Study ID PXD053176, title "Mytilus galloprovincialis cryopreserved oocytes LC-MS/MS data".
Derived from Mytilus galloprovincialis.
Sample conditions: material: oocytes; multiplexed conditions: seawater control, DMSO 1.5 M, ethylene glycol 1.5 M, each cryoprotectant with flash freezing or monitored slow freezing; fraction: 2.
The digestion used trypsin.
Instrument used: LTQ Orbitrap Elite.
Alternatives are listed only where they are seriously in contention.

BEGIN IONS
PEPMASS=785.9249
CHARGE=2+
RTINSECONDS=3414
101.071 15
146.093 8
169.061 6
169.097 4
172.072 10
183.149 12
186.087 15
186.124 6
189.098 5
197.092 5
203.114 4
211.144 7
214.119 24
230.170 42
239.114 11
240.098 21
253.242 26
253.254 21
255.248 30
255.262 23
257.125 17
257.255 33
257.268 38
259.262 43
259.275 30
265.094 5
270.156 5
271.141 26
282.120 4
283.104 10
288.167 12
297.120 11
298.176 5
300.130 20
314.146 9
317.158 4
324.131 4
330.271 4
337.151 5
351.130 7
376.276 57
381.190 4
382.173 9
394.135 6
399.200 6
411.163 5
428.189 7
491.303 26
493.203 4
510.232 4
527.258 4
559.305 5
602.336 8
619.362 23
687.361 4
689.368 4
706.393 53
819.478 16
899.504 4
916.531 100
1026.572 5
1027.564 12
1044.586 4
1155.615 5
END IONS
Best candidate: VNGQQQPLSQDK[+229.1629] (prob. 99%)
Mods: a TMT 6/10/11-plex tag on K12; Calculated monoisotopic mass: 1569.8314 Da; Precursor error: +2.5 ppm; Cleavages seen: 10 of 11; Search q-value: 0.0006; Protein: Vitellogenin (MGAL_10B083961, A0A8B6F3S5); Protein's organism: Mytilus galloprovincialis; Observed mass: 1569.835 Da; Residues whose order the peaks leave open: V1-N2
Labelled peaks: y6 916.531 | y1 376.276 | y4 706.393 | intact tag 230.170 | b3 271.141 | y2 491.303 | b2 214.119 | y3 619.362 | int. NGQ 300.130 | int. QQ 257.125 | y5 819.478 | Imm-Q 101.071 | int. GQ 186.087 | y7-NH3 1027.564 | int. PL-CO 183.149 | int. NG 172.072 | int. GQQ 314.146 | b4-NH3 382.173 | y3-NH3 602.336 | int. PL 211.144 | int. NGQQ 428.189 | b4 399.200 | a2 186.124 | int. PLS 298.176 | y7-H2O 1026.572 | y8-NH3 1155.615 | b2-NH3 197.092 | y4-NH3 689.368 | y7 1044.586 | y6-NH3 899.504 | b5 527.258 | b4-H2O 381.190 | b5-NH3 510.232